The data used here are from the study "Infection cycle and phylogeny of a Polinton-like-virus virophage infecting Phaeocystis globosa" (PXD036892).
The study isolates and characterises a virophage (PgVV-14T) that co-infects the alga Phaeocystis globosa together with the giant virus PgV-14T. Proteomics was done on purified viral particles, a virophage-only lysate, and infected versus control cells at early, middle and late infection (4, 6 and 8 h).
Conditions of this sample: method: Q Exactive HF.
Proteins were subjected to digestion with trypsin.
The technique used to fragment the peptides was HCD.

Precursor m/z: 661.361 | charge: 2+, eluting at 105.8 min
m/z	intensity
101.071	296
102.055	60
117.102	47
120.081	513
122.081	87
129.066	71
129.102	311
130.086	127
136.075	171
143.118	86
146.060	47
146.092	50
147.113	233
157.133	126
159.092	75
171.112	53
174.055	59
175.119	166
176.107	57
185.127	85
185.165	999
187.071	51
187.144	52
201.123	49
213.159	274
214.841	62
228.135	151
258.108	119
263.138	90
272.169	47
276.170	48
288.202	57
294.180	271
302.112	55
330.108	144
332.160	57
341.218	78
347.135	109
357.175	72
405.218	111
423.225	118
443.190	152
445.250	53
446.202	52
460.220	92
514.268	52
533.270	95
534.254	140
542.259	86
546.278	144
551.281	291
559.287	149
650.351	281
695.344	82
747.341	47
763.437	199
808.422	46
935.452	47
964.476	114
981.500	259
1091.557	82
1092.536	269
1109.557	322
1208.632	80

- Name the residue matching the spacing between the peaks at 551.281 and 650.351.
  That is a gap of 99.070, so it matches valine (V) (residue mass 99.068).

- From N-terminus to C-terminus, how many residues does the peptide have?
  10 residues in total.

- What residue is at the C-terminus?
  Lysine (K).

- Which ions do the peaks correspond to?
  y1 +K (147.113); y2 +F (294.180); y3 +E (423.225); y4 +Q (551.281); y5 +V (650.351); y6 +L (763.437); y7 +W[+31.9898] (981.500); y8 +Q (1109.557); y9 +V (1208.632); b2 +IV (213.159); b3 +Q (341.218); b4 +W[+31.9898] (559.287); y1-H2O (129.102); y1-NH3 (130.086); y2-H2O (276.170); y3-H2O (405.218); y4-H2O (533.270); y4-NH3 (534.254); y7-NH3 (964.476); y8-H2O (1091.557); y8-NH3 (1092.536); y8-H2O++ (546.278); b4-NH3 (542.259); a2 (185.165); int. VQ (228.135); int. QE (258.108); int. W[+31.9898]L (332.160); int. QW[+31.9898] (347.135); int. VQE (357.175); int. VQW[+31.9898] (446.202); int. QW[+31.9898]L (460.220); imm Q (101.071); imm E (102.055); imm F (120.081); imm W (159.092)

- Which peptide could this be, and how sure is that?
  IVQW[+31.9898]LVQEFK
Confidence: 90%

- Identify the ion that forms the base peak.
  The peak at m/z 185.165 is the ion a2, which here means the first 2 residues (IV), charge 1+, minus CO.